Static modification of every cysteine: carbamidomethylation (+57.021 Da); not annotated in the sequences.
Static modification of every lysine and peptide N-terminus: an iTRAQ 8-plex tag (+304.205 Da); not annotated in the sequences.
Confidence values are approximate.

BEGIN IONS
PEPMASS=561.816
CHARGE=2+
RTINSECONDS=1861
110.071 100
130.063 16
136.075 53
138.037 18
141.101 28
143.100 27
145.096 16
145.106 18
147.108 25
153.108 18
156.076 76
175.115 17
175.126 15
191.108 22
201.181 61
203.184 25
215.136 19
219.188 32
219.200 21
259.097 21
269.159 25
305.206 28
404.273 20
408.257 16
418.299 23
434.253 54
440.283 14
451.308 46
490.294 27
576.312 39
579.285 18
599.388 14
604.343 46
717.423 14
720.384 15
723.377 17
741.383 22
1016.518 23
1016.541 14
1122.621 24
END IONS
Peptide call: MASFILH 90%; or MASFIIH 5%
Leucine and isoleucine cannot be told apart here.
Mods: only the fixed ones
Molecular formula: C45[13C]7H83N12[15N]O12S
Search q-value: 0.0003
Assigned peaks, assuming the first: 110.071: imm. H; 156.076: y1; 269.159: y2; 408.257: a1; 576.312: b3-H2O; 723.377: b4-H2O; 741.383: b4; 1122.621: precursor

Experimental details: The sample material stems from Arachis hypogaea. Experimental condition: run type: fraction series; material: shell; extract: high-pH reversed-phase peptide fraction; itraq channels: mixed treatment conditions. The digest was prepared with trypsin. Instrument for these spectra: TripleTOF 5600.